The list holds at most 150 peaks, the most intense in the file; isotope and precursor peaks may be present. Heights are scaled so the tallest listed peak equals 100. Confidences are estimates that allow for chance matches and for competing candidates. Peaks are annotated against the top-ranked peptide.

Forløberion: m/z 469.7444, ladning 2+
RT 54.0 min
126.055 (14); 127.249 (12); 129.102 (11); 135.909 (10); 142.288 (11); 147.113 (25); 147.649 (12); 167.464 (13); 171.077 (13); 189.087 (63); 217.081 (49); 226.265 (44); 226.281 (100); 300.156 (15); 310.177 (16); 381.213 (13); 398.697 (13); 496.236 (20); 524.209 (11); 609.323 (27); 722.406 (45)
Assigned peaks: y1-H2O at 129.102; y1 at 147.113; a2 at 189.087; b2 at 217.081; LDA internal at 300.156; y2 at 310.177; y3 at 381.213; y4 at 496.236; y5 at 609.323; y6 at 722.406
Suggested sequence: SEILDAYK, probability 0.99
Modifications: none; Theoretical neutral mass: 937.4757 Da; Error: -1.5 ppm; From protein: Small ribosomal subunit protein uS7c (rps7, P48267); Protein positions: 123-130; Taxon: Chlamydomonas reinhardtii

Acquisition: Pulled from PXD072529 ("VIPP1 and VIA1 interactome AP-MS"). The study covers Synechocystis sp. PCC 6803 and Chlamydomonas reinhardtii. Recorded for this sample: extract: co-immunoprecipitation eluate, in-gel trypsin digest. The sample was digested using trypsin. Ion dissociation was performed by HCD.